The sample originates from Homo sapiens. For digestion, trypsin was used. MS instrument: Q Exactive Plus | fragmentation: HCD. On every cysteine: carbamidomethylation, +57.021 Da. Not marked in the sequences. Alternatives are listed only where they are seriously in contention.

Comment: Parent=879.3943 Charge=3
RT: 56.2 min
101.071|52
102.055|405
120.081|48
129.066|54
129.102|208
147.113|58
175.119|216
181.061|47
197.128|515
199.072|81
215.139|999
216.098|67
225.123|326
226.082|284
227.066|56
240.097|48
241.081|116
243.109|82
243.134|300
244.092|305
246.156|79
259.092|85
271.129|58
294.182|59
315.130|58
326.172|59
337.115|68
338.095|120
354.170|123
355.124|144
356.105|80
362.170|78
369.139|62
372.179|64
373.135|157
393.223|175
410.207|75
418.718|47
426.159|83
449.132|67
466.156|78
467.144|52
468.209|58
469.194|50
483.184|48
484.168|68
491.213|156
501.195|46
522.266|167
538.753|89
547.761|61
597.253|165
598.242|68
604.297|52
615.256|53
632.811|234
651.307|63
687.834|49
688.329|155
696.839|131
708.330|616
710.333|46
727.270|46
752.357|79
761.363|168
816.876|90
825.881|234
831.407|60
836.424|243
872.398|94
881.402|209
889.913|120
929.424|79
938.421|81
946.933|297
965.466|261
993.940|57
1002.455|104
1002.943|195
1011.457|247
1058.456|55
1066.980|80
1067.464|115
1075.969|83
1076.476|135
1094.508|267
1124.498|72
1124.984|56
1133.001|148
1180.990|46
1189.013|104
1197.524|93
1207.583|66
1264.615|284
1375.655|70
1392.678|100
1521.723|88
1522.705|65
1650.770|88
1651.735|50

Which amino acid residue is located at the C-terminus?
R = arginine.

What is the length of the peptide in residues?
It contains 22 residues.

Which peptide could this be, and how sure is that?
1. ELENEENQEEQGLEEKGEEFAR | 0.99

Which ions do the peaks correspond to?
101.071 Imm-Q, 102.055 a1, 120.081 Imm-F, 175.119 y1, 215.139 a2, 216.098 int EN-CO, 225.123 b2-H2O, 226.082 int EN-H2O, 241.081 int EE-H2O, 243.109 int NQ, 243.134 b2, 244.092 int EN, 246.156 y2, 259.092 int EE, 315.130 int EQG, 354.170 b3-H2O, 355.124 int ENE-H2O, 372.179 b3, 373.135 int ENE, 393.223 y3, 410.207 y7-NH3²⁺, 418.718 y7²⁺, 468.209 b4-H2O, 469.194 b4-NH3, 501.195 int EENQ, 522.266 y4, 538.753 y9-H2O²⁺, 547.761 y9²⁺, 597.253 b5-H2O, 598.242 b5-NH3, 604.297 y10²⁺, 615.256 b5, 632.811 y11²⁺, 651.307 y5, 687.834 y12-H2O²⁺, 688.329 y12-NH3²⁺, 696.839 y12²⁺, 708.330 y6, 727.270 b6-NH3, 752.357 y13-H2O²⁺, 761.363 y13²⁺, 816.876 y14-H2O²⁺, 825.881 y14²⁺, 836.424 y7, 881.402 y15-NH3²⁺, 889.913 y15²⁺, 938.421 y16-NH3²⁺, 946.933 y16²⁺, 965.466 y8, 1002.455 y17-H2O²⁺, 1002.943 y17-NH3²⁺, 1011.457 y17²⁺, 1066.980 y18-H2O²⁺, 1067.464 y18-NH3²⁺, 1075.969 y18²⁺, 1076.476 y18²⁺+i, 1094.508 y9, 1124.498 y19-NH3²⁺, 1133.001 y19²⁺, 1189.013 y20-NH3²⁺, 1197.524 y20²⁺, 1207.583 y10, 1264.615 y11, 1375.655 y12-NH3, 1392.678 y12, 1521.723 y13, 1650.770 y14

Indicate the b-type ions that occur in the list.
b2, b3 and b5.

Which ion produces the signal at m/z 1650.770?
The ion y14 accounts for m/z 1650.770: the last 14 residues (EEQGLEEKGEEFAR), charge 1+.